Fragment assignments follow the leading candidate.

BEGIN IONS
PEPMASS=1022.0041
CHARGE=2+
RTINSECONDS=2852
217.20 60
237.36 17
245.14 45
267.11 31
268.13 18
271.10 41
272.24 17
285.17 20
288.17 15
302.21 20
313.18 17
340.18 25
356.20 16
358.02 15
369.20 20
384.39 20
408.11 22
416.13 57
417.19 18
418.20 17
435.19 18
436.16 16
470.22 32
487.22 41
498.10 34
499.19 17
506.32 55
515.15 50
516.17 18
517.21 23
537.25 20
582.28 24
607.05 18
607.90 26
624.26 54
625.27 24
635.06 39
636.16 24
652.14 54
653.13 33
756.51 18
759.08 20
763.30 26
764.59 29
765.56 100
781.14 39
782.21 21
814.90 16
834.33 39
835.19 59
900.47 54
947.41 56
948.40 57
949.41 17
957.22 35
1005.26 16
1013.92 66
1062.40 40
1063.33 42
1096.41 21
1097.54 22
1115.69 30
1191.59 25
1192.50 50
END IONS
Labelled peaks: 288.17 = y_2+ +IR; 435.19 = y_3+ +F; 506.32 = y_4+ +A; 635.06 = y_5+ +E; 834.33 = y_7+ +AQ; 947.41 = y_8+ +I; 1062.40 = y_9+ +D; 1191.59 = y_10+ +E; 245.14 = b_2+ +ML; 302.21 = b_3+ +G; 416.13 = b_4+ +N; 515.15 = b_5+ +V; 652.14 = b_6+ +H; 781.14 = b_7+ +E; 1096.41 = b_10+ +AED; 498.10 = b_5-NH3+; 835.19 = b_8-NH3+; 217.20 = a_2+; 763.30 = y_6+ or b_7-H2O+; 516.17 = b_5+ iso1; 782.21 = b_7+ iso1
ID: MLGNVHEAEDIAQEAFIR - firm
Modifications: none
Molecular formula: C88H139N25O29S
Share of listed intensity explained: 39%
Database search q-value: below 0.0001
Protein: ECF RNA polymerase sigma factor SigW (sigW, Q45585)
Position in protein: 38-55
Organism: Bacillus subtilis
Precursor neutral mass: 2041.994 Da
Order not shown by the fragments: M1-L2, A12-Q13, I17-R18

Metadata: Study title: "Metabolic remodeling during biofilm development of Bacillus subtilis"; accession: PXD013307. The sample was taken from Bacillus subtilis subsp. subtilis NCIB 3610 = ATCC 6051 = DSM 10. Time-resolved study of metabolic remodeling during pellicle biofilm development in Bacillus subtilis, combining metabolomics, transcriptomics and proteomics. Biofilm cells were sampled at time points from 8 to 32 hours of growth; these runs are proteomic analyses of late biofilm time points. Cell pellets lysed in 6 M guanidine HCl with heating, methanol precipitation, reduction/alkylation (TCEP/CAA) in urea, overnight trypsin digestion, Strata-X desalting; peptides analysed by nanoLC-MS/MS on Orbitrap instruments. Sample details: strain: NCIB 3610; material: pellicle biofilm cells; time: 32 h. Digestion: trypsin. Fragment ions were generated by HCD. Fragment m/z values are accurate only to about 0.5.